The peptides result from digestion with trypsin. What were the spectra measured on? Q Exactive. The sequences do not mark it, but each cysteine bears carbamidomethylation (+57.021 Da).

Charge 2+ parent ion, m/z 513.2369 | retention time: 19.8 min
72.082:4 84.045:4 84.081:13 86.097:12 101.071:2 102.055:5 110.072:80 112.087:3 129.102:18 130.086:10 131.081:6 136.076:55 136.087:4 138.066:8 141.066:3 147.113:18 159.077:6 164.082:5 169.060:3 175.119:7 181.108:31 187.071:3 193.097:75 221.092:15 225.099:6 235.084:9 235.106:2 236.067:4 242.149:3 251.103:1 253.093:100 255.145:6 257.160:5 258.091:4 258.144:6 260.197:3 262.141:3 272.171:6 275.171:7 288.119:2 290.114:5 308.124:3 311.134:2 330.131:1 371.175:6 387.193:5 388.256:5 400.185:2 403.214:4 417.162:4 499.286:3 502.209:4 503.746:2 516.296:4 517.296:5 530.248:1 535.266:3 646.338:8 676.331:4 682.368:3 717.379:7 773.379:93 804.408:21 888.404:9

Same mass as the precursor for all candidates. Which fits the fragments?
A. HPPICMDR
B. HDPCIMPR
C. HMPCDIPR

Choice B, HDPCIMPR.

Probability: 99%
Identified fragments: 86.097 is imm L/I, 110.072 is imm H, 112.087 is imm R-NH3, 175.119 is y1+, 225.099 is a2+, 235.084 is b2-H2O+, 253.093 is b2+, 255.145 is y2-NH3+, 258.091 is internal PC, 272.171 is y2+, 371.175 is internal PCI, 387.193 is y6++, 403.214 is y3+, 516.296 is y4+, 676.331 is y5+, 773.379 is y6+, 888.404 is y7+
Likely interfering peptide: GYSAEELQK [z=2] - 147.113 is y1+, 221.092 is b2+, 275.171 is y2+, 308.124 is b3+, 388.256 is y3+, 517.296 is y4+, 646.338 is y5+, 717.379 is y6+, 804.408 is y7+